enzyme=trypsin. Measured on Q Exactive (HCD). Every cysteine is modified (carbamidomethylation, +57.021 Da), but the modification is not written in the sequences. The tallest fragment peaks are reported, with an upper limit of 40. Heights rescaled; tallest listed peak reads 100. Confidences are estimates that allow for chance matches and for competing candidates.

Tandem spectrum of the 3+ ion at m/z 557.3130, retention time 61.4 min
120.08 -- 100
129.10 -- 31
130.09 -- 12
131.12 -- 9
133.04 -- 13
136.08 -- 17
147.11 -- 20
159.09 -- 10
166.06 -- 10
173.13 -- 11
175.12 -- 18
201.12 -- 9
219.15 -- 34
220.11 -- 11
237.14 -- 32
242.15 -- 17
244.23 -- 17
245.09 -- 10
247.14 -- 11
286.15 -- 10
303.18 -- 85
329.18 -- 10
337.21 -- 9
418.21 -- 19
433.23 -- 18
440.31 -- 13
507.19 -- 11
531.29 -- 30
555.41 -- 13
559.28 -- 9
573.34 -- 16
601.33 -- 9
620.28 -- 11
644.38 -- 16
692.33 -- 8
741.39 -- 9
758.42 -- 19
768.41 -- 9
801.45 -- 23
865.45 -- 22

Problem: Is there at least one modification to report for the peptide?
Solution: No modification to report.

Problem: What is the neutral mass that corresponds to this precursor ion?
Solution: 1668.917 Da, which is the difference m/z − 1.00728 multiplied by 3.

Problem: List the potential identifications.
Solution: LQSLLATGQNLIDQR
P(correct): 0.99
Also possible: none found

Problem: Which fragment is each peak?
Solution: 175.12 is y1, 242.15 is b2, 286.15 is y2-NH3, 303.18 is y2, 329.18 is b3, 418.21 is y3, 531.29 is y4, 644.38 is y5, 741.39 is y6-NH3, 758.42 is y6

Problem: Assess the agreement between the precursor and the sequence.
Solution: The calculated value is m/z 557.3126, and the resulting error is +0.8 ppm.

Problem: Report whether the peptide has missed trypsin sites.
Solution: There are none.

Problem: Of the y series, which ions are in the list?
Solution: y1, y2, y3, y4, y5 and y6.